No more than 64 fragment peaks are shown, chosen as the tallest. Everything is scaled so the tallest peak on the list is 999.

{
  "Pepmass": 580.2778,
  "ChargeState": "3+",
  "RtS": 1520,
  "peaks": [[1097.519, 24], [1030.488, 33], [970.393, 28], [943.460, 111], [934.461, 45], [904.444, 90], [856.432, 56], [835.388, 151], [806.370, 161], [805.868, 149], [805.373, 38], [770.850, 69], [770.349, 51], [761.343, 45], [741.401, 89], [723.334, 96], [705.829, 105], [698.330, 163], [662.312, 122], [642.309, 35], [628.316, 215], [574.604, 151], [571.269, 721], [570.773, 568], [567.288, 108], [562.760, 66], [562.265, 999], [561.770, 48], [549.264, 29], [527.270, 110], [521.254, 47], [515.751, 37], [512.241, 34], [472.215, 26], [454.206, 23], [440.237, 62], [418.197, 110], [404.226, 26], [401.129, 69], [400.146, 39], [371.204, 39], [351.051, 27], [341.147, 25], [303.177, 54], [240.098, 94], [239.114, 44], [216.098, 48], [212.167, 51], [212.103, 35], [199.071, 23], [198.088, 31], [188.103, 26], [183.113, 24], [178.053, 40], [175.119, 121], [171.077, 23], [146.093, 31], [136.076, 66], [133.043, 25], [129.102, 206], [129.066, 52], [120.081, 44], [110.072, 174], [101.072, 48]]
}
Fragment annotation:
m/z 175.119: y1 +R
m/z 303.177: y2 +Q
m/z 404.226: y3 +T
m/z 567.288: y4 +Y
m/z 698.330: y5 +M
m/z 835.388: y6 +H
m/z 418.197: y6²⁺
m/z 934.461: y7 +V
m/z 1097.519: y8 +Y
m/z 549.264: y8²⁺
m/z 662.312: y10²⁺ +PE
m/z 705.829: y11²⁺ +S
m/z 770.349: y12²⁺ +E
m/z 805.868: y13²⁺ +A
m/z 642.309: b6
m/z 805.373: b7 +Y
m/z 904.444: b8 +V
m/z 521.254: b9²⁺ +H
m/z 761.343: y12-H2O²⁺
m/z 183.113: b2-NH3
m/z 574.604: precursor-NH3³⁺
m/z 101.072: imm Q
m/z 110.072: imm H
m/z 136.076: imm Y
m/z 770.850: y12²⁺+i
m/z 806.370: y13²⁺+i
Top candidate: KAESPEYVHMYTQR, probability 99%
PTMs: none | Formula: C76H115N21O24S | Mass error: -1.7 ppm | Bonds covered: 12 of 13 | Organism: Homo sapiens | Measured neutral mass: 1737.812 Da | Order taken from the database: P5-E6

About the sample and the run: The sample material stems from Homo sapiens. Experimental condition: strain: U2OS; material: cells; method: Q Exactive HF; fraction: F3. Proteins were proteolysed with trypsin. Spectra were acquired by HCD fragmentation.